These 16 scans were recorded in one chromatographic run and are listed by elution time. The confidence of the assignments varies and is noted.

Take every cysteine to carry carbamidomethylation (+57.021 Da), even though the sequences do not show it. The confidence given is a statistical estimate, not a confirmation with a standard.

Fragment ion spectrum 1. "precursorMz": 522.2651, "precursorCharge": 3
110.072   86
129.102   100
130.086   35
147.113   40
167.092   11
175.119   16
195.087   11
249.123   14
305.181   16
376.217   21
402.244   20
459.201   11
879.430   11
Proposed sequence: KTYGHVSDGMIASAK
Probability correct: 0.90
Competing matches: none close
Molecular formula: C67H109N19O22S
Marked peaks: {"immonium H": 110.072, "y1-H2O": 129.102, "y1-NH3": 130.086, "y1": 147.113, "int. GH-CO": 167.092, "int. GH": 195.087, "y3": 305.181, "y4": 376.217, "int. TYGH": 459.201, "y9": 879.430}

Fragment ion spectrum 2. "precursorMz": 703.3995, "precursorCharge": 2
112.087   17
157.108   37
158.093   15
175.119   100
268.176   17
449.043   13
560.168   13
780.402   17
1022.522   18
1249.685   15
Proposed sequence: RKVEIGSYQGIR
Probability correct: 0.90
Competing matches: none close
Molecular formula: C61H104N20O18
Marked peaks: {"immonium R-NH3": 112.087, "y1-H2O": 157.108, "y1-NH3": 158.093, "y1": 175.119, "b2-NH3": 268.176, "y7": 780.402, "y9": 1022.522, "y11": 1249.685}

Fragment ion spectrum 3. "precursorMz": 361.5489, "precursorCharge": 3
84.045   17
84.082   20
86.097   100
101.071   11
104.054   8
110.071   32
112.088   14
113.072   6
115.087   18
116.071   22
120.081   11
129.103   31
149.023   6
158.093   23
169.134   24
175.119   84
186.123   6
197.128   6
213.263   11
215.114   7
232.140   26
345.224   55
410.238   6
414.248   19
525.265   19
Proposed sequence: VGVVSQPAIGR
Probability correct: 0.45
Competing matches: VGVVSQPALGR (0.45)
I/L variants: identical fragment masses.
Marked peaks under the best match: {"immonium Q-NH3": 84.045, "immonium L/I": 86.097, "immonium Q": 101.071, "immonium R-NH3": 112.088, "a2": 129.103, "y1-NH3": 158.093, "y1": 175.119, "y2-NH3": 215.114, "y2": 232.140, "y3": 345.224, "int. QPAI": 410.238, "y8²⁺": 414.248}

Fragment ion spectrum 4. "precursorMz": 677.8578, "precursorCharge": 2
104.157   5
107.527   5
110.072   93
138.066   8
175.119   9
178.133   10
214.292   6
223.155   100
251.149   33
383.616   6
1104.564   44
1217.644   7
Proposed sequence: HITESINGSLQR
Probability correct: 0.90
Competing matches: none close
Molecular formula: C56H95N19O20
Marked peaks: {"immonium H": 110.072, "y1": 175.119, "a2": 223.155, "b2": 251.149, "y10": 1104.564, "y11": 1217.644}

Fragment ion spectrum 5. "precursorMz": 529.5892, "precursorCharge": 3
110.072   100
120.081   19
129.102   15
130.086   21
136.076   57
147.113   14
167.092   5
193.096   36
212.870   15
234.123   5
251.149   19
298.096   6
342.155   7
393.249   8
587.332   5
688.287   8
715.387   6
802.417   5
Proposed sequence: GYLHCGPSGAGHFVK
Probability correct: 0.90
Competing matches: none close
Molecular formula: C71H103N21O19S
Marked peaks: {"immonium H": 110.072, "immonium F": 120.081, "y1-H2O": 129.102, "y1-NH3": 130.086, "immonium Y": 136.076, "y1": 147.113, "a2": 193.096, "int. LH": 251.149, "int. HC": 298.096, "int. GHF": 342.155, "y3": 393.249, "y5": 587.332, "b6": 688.287, "y7": 715.387, "y8": 802.417}

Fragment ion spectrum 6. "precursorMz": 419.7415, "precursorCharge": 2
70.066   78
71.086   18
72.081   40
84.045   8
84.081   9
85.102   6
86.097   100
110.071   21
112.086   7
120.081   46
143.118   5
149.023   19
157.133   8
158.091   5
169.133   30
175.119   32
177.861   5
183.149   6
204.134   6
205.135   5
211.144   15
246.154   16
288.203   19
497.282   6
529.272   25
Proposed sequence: IPVPGEAR
Probability correct: 0.95
Competing matches: none close
Molecular formula: C37H63N11O11
Marked peaks: {"immonium P": 70.066, "immonium V": 72.081, "immonium E-H2O": 84.045, "immonium L/I": 86.097, "immonium R-NH3": 112.086, "y1-NH3": 158.091, "y1": 175.119, "a2": 183.149, "b2": 211.144, "y2": 246.154, "y5": 529.272}

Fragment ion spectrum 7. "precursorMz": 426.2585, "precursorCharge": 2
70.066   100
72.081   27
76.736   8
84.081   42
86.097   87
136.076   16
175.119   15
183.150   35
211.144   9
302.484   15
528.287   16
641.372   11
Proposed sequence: LPLAANPR
Probability correct: 0.90
Competing matches: none close
Molecular formula: C38H66N12O10
Marked peaks: {"immonium P": 70.066, "immonium L/I": 86.097, "y1": 175.119, "a2": 183.150, "b2": 211.144, "y5": 528.287, "y6": 641.372}

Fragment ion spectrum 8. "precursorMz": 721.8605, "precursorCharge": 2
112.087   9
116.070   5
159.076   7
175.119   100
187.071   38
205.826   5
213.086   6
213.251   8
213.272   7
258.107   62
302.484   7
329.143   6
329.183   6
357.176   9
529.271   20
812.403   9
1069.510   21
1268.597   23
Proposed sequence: DAAVAWGSRPAADR
Probability correct: 0.90
Competing matches: none close
Molecular formula: C61H95N21O20
Marked peaks: {"immonium R-NH3": 112.087, "a2": 159.076, "y1": 175.119, "b2": 187.071, "b3": 258.107, "a4": 329.183, "b4": 357.176, "y5": 529.271, "y8-NH3": 812.403, "y10-NH3": 1069.510, "b13": 1268.597}

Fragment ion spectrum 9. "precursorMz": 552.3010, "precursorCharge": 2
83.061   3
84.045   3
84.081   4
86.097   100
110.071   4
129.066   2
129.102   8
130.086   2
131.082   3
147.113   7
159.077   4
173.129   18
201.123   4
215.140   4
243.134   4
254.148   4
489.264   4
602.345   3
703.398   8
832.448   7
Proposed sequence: ASIETLGDAVK
Probability correct: 0.99
Competing matches: none close
Molecular formula: C47H82N12O18
Marked peaks: {"immonium E-H2O": 84.045, "immonium K-NH3": 84.081, "immonium L/I": 86.097, "y1-H2O": 129.102, "y1-NH3": 130.086, "a2": 131.082, "y1": 147.113, "b2": 159.077, "int. SI-CO": 173.129, "int. SI": 201.123, "int. TL": 215.140, "int. IE": 243.134, "b3-H2O": 254.148, "y5": 489.264, "y6": 602.345, "y7": 703.398, "y8": 832.448}

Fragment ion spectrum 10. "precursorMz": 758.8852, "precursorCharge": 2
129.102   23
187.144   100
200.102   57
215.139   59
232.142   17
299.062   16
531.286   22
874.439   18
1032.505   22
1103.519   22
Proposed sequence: TLAQASADIDAVEGR
Probability correct: 0.90
Competing matches: none close
Molecular formula: C62H105N19O25
Marked peaks: {"a2": 187.144, "int. AQ": 200.102, "b2": 215.139, "y2": 232.142, "y5": 531.286, "y8": 874.439, "y10": 1032.505, "y11": 1103.519}

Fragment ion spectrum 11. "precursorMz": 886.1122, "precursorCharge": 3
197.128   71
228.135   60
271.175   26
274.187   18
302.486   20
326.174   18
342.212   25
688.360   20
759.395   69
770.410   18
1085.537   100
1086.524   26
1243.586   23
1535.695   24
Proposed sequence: GLGAAPVEGQKLEYSAPNDAGEVEVR
Probability correct: 0.90
Competing matches: none close
Molecular formula: C114H182N32O41
Marked peaks: {"int. PV": 197.128, "b3": 228.135, "y2": 274.187, "y6": 688.360, "y7": 759.395, "y20-H2O²⁺": 1086.524, "y12": 1243.586, "y14": 1535.695}

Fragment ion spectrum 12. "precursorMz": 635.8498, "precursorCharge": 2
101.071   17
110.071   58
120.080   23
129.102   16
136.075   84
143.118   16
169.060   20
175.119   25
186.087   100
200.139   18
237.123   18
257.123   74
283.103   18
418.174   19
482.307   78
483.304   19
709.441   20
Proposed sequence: QGGGYVNIPPLR
Probability correct: 0.90
Competing matches: none close
Molecular formula: C57H91N17O16
Marked peaks: {"a1": 101.071, "immonium Y": 136.075, "b2-NH3": 169.060, "y1": 175.119, "b2": 186.087, "b4-NH3": 283.103, "y4": 482.307, "y6": 709.441}

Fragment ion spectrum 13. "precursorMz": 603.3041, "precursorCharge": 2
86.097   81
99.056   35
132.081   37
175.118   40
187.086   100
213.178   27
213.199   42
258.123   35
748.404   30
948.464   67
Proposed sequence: AWAETVIEMR
Probability correct: 0.90
Competing matches: none close
Molecular formula: C53H84N14O16S
Marked peaks: {"immonium L/I": 86.097, "y1": 175.118, "b2": 258.123, "y6": 748.404, "y8": 948.464}

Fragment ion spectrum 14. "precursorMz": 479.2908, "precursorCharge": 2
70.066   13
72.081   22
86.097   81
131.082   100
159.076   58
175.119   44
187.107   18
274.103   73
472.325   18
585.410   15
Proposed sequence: SADVLALLR
Probability correct: 0.99
Competing matches: none close
Molecular formula: C42H76N12O13
Marked peaks: {"immonium V": 72.081, "immonium L/I": 86.097, "a2": 131.082, "b2": 159.076, "y1": 175.119, "b3": 274.103, "y4": 472.325, "y5": 585.410}

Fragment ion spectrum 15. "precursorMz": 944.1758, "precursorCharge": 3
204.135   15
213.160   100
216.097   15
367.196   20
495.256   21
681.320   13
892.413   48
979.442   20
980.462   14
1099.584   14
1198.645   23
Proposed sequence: LVIGGDGAIRPYVVINTLSPNADGAYGK
Probability correct: 0.90
Competing matches: none close
Molecular formula: C127H204N34O39
Marked peaks: {"y2": 204.135, "b2": 213.160, "int. NT": 216.097, "y3": 367.196, "y5": 495.256, "y7": 681.320, "y9": 892.413, "y10": 979.442}

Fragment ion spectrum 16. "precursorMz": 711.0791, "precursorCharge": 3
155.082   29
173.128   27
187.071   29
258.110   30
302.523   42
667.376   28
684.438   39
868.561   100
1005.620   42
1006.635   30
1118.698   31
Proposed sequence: GAATSIGEALAALHALPLSIVR
Probability correct: 0.60
Competing matches: another sequence or form (0.40)
Marked peaks: {"int. GE": 187.071, "int. GEA": 258.110, "y6": 684.438, "y8": 868.561, "y9": 1005.620, "y10": 1118.698}

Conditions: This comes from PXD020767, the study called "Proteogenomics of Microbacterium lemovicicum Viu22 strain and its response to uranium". Sample organism: Microbacterium sp. LEw-1055. Conditions of this sample: strain: Viu22. Protein digestion was performed with trypsin. Tandem mass spectra were obtained on Q Exactive HF.